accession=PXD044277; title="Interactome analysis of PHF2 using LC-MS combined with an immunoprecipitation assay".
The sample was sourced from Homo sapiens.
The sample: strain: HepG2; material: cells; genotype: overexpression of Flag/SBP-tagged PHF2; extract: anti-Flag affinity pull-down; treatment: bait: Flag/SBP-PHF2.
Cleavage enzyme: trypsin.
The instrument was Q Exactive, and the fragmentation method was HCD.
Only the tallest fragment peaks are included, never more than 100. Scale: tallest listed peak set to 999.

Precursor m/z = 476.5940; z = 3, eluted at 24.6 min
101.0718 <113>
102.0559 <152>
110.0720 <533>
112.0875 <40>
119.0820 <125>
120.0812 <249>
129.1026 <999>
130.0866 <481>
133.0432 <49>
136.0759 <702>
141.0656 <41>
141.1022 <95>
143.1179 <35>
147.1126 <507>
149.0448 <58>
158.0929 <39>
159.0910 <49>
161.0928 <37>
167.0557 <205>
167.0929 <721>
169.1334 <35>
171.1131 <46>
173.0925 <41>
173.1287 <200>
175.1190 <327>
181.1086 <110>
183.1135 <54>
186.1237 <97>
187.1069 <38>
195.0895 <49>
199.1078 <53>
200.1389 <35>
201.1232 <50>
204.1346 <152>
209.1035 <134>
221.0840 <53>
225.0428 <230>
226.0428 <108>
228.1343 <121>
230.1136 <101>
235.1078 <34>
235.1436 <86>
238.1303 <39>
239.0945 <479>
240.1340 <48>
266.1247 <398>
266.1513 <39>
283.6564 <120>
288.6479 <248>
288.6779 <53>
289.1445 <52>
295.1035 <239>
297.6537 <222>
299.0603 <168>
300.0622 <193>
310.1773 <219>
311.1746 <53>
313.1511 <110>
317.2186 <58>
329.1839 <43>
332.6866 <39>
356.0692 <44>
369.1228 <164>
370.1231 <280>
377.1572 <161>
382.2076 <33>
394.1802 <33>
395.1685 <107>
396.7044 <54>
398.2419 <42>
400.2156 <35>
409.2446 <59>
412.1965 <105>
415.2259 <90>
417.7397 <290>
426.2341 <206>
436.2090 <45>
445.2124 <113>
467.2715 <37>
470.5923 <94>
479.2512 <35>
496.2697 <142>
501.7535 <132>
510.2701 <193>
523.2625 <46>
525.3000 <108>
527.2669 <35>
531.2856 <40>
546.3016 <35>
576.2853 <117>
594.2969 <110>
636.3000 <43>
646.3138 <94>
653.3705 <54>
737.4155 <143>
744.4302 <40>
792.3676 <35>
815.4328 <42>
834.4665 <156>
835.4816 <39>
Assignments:
imm E 102.0559
imm H 110.0720
y1-H2O 129.1026
y1-NH3 130.0866
imm Y 136.0759
y1 147.1126
a1 167.0929
internal PT-CO 171.1131
internal PT 199.1078
internal KA 200.1389
internal NI 228.1343
a2 238.1303
b2 266.1247
b5-H2O++ 288.6479
b5-NH3++ 289.1445
b5++ 297.6537
y2 310.1773
internal PTN 313.1511
internal AEK 329.1839
b3-H2O 377.1572
b3 395.1685
b7++ 396.7044
internal KAPT 398.2419
y3 409.2446
y7++ 417.7397
internal EKAP 426.2341
b8-NH3++ 445.2124
precursor-H2O+++ 470.5923
b9-NH3++ 501.7535
b9++ 510.2701
b4 523.2625
internal PTNIV 525.3000
b5-H2O 576.2853
b5 594.2969
y6 737.4155
y7 834.4665
Best candidate: H[+57.0215]AEKAPTNIVYK
Reliability: 65%
Not ruled out: [+57.0215]-HAEKAPTNIVYK (prob. 20%); HAE[+57.0215]KAPTNIVYK (prob. 5%)
The fragments leave the site open.
Protein: Replication protein A 32 kDa subunit (RPA2, P15927); Protein positions: 82-93; Organism: Homo sapiens